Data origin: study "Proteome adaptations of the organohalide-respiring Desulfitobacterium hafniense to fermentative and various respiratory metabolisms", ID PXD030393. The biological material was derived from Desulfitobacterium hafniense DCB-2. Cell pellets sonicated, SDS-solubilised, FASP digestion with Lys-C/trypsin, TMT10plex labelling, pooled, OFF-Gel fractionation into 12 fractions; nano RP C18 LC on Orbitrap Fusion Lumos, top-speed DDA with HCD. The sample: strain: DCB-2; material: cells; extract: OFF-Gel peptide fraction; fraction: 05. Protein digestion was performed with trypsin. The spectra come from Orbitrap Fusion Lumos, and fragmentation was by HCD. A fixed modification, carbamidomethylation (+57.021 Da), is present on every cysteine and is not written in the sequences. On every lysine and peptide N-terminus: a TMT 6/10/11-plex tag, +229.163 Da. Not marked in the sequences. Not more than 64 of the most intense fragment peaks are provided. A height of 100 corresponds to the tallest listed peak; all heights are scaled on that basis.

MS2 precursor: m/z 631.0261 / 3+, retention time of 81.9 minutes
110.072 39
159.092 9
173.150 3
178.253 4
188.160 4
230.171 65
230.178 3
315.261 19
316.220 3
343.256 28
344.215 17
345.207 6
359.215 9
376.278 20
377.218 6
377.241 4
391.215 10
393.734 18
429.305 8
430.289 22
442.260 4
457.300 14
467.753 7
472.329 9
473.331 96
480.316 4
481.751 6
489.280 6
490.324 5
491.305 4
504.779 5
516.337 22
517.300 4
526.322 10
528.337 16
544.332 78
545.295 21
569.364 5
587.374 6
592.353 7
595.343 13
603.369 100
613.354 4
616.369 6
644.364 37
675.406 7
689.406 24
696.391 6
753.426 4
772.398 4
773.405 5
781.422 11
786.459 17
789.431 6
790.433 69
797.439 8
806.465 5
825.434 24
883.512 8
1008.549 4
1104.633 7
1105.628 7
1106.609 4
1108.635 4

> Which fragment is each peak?
376.28: y1+
491.31: y2+
592.35: y3+
689.41: y4+
345.21: y4++
786.46: y5+
393.73: y5++
883.51: y6+
442.26: y6++
359.22: b1+
545.30: b2+
644.36: b3+
781.42: b4+
391.22: b4++
1008.55: b6+
504.78: b6++
517.30: a2+
616.37: a3+
753.43: a4+
110.07: imm H
159.09: imm W
230.17: cleaved tag

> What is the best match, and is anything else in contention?
EWVHLNPPPTDK
How sure: 0.99
Likely also present: NLAFDPK (2+, m/z 631.88): b2+ 457.30, y2+ 473.33, b3+ 528.34, b4+ 675.41, b5+ 790.43, y5+ 806.47